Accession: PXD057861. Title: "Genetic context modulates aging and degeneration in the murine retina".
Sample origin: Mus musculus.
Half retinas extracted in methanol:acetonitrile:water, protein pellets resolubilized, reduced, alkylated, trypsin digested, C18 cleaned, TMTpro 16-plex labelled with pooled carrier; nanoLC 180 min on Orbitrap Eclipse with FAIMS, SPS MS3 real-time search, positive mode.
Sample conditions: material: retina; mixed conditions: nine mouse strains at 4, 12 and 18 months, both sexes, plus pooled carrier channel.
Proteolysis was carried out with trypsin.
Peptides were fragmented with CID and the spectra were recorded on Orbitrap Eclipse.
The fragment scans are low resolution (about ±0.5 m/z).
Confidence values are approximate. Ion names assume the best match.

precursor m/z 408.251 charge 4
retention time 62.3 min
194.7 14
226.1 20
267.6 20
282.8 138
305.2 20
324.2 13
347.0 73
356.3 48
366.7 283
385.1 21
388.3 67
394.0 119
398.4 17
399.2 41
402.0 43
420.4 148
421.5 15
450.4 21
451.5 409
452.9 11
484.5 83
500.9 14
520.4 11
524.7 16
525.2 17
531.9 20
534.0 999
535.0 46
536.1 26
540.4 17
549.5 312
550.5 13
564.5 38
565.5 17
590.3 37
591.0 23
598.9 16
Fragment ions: 282.8 [y2(2+)], 366.7 [y7(3+)], 420.4 [b1], 421.5 [b1 M+1], 451.5 [y1], 484.5 [b6(2+)], 534.0 [b7(2+)], 549.5 [y7(2+)], 564.5 [y2], 565.5 [y2 M+1]
Candidate: [TMTpro]-DLPEHAVLK[TMTpro] (firm)
Modified residues: a TMTpro tag on the N-terminus and a TMTpro tag on K9; Elemental formula: C62[13C]14H126N14[15N]4O20; Theoretical neutral mass: 1628.9747 Da; Share of listed intensity explained: 75%; Cleavages seen: 5 of 8; Taxon: Mus musculus; Measured neutral mass: 1628.975 Da; Residues whose order the peaks leave open: P3-A6